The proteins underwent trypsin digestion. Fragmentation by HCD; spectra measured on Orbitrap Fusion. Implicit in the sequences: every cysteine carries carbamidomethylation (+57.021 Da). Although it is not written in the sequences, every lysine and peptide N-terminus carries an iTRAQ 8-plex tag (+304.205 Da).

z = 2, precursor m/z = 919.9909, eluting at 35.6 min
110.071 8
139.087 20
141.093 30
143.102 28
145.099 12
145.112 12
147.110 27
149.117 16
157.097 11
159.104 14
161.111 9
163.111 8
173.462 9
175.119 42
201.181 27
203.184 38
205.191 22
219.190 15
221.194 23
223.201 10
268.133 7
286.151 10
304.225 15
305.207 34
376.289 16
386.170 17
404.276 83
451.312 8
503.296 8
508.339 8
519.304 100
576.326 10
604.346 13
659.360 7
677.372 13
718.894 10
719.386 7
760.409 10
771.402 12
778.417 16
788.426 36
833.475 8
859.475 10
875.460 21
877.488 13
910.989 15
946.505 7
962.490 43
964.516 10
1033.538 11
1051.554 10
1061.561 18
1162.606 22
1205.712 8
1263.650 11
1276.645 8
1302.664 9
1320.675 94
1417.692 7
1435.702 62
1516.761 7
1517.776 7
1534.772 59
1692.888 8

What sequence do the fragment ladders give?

The precursor m/z of 919.9909 at charge 2+ translates to a neutral mass of 1837.967 Da.

Beginning at water plus a proton (19.018), read the y ions from the C-terminus:
y1 175.119: +156.101 = R
y ion 503.296: +328.177 = a stretch that the mass alone does not identify
y ion 604.346: +101.050 = T
y ion 788.426: +184.080 = possibly P + S (order not shown)
y ion 875.460: +87.034 = S
y ion 962.490: +87.030 = S
y ion 1061.561: +99.071 = V
y ion 1162.606: +101.045 = T
y ion 1263.650: +101.044 = T
y ion 1320.675: +57.025 = G
y ion 1435.702: +115.027 = possibly D
Spacing between the final y ion and MH+: 403.27 = V with the terminal +304.21

The b ladder begins at 1.007 (a proton) and is read from the N-terminus:
b1 404.276: +403.269 = V with the terminal +304.21
b2 519.304: +115.028 = possibly D
b3 576.326: +57.022 = G
b4 677.372: +101.046 = T
b5 778.417: +101.045 = T
b6 877.488: +99.071 = V
b7 964.516: +87.028 = S
b8 1051.554: +87.038 = S

Together the steps give V{115.028}GTTVSS{184.080}T{328.177}R, with each open stretch written as its mass.

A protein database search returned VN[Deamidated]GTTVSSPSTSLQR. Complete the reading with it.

115.028 Da is N[Deamidated], whose residues add up to 115.027.
184.080 Da is PS, whose residues add up to 184.085.
328.177 Da is SLQ, whose residues add up to 328.175.
Whole peptide: calculated 1837.969 Da, measured 1837.967.

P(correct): 99%
Assignments:
175.12,y1
286.15,y2-NH3
376.29,a1
404.28,b1
503.30,y4
519.30,b2
576.33,b3
604.35,y5
659.36,b4-H2O
677.37,b4
760.41,b5-H2O
771.40,y7-NH3
778.42,b5
788.43,y7
859.48,b6-H2O
875.46,y8
877.49,b6
910.99,precursor-H2O++
946.51,b7-H2O
962.49,y9
964.52,b7
1033.54,b8-H2O
1051.55,b8
1061.56,y10
1162.61,y11
1263.65,y12
1302.66,y13-H2O
1320.68,y13
1417.69,y14-H2O
1435.70,y14